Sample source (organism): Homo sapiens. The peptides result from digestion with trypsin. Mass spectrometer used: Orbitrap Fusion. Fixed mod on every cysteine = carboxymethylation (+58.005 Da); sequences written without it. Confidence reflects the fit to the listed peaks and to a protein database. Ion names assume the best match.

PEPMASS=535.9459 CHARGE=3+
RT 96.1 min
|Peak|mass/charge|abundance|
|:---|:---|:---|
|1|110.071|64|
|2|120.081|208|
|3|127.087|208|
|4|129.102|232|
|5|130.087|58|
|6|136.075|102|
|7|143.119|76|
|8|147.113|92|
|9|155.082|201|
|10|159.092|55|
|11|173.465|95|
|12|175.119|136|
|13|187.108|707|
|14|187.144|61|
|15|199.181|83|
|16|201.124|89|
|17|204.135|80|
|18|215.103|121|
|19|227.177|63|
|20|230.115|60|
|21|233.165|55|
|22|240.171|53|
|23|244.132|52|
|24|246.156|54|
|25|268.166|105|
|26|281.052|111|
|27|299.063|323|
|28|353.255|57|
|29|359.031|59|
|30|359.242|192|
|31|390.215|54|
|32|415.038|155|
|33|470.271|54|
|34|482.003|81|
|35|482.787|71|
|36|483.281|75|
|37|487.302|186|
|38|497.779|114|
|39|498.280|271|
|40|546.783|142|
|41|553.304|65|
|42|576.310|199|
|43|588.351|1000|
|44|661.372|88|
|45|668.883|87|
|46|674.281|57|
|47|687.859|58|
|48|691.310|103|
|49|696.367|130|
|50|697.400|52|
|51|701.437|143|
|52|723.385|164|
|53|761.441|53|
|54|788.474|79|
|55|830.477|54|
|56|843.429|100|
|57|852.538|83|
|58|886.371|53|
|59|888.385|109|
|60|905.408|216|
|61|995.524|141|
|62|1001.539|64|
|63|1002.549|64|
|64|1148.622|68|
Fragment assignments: 175.119 y1 +R, 246.156 y2 +A, 359.242 y3 +L, 487.302 y4 +Q, 588.351 y5 +T, 701.437 y6 +I, 830.477 y7 +E, 1001.539 y9 +GN, 1148.622 y10 +F, 696.367 y12(2+) +DK, 215.103 b2 +DV, 905.408 b8, 470.271 y4-NH3, 687.859 y12-NH3(2+), 888.385 b8-NH3, 187.108 a2, 230.115 int(TQ), 244.132 int(DK), 120.081 imm F, 1002.549 y9+i
Best hit: DVDKFGNEITQLAR (near certain)
Chemical formula: C69H112N20O24; Calculated mass: 1604.8158 Da; Precursor error: +0.0 ppm; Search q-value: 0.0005; Organism: Homo sapiens; Precursor neutral mass: 1604.816 Da; Stretches of unproven order: D1-V2, D3-K4, G6-N7